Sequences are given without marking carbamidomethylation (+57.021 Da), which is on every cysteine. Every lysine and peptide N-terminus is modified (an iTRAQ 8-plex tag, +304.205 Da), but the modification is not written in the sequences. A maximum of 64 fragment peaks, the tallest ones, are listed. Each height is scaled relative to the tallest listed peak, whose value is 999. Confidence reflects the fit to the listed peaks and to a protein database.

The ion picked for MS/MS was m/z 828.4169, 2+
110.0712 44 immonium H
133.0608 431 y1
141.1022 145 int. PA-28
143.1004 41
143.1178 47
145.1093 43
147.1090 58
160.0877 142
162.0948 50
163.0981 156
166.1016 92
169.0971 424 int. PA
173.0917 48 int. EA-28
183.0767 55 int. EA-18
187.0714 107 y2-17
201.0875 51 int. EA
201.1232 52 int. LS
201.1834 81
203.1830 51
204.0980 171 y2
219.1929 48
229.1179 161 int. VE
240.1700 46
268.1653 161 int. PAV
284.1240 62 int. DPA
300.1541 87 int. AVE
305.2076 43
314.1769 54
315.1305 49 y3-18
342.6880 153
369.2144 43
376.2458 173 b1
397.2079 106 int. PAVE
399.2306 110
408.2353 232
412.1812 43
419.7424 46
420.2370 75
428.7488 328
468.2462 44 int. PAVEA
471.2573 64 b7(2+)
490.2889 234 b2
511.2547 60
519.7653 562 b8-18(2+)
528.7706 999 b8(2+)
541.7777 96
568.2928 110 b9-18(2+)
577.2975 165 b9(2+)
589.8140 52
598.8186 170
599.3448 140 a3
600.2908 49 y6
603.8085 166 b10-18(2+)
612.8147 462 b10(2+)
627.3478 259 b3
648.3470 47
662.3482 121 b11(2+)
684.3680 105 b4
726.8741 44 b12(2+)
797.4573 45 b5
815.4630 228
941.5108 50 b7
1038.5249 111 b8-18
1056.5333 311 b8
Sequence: ANHGLSGDPAVEAN [0.99]
Molecular formula: C62[13C]7H110N21[15N]O25
Theoretical neutral mass: 1654.8218 Da
Precursor mass error: -1.5 ppm
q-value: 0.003
Neutral mass: 1654.819 Da
Termini: one end was not made by the enzyme
Order not fixed by the main ion series: S6-G7

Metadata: The material is from Microcystis aeruginosa. The study asks how phosphorus limitation changes the proteome of the bloom-forming cyanobacterium Microcystis aeruginosa FACHB-905 and its microcystin production. Cultures were grown for 7 days at 5.4, 0.054 or 0 mg/L phosphorus, and biological replicates were combined in one 8-plex iTRAQ experiment. The runs are the 15 SCX fractions of that single labelled mixture. The sample: strain: FACHB-905; material: cells; medium: BG-11 with varied phosphorus; time: 7 days; mixed conditions: phosphorus 5.4 mg/L (2 replicates), 0.054 mg/L (3 replicates), 0 mg/L (3 replicates); fraction: SCX fraction 5. The proteins had been digested by trypsin. The measurements used Q Exactive HF as the mass spectrometer and HCD for fragmentation.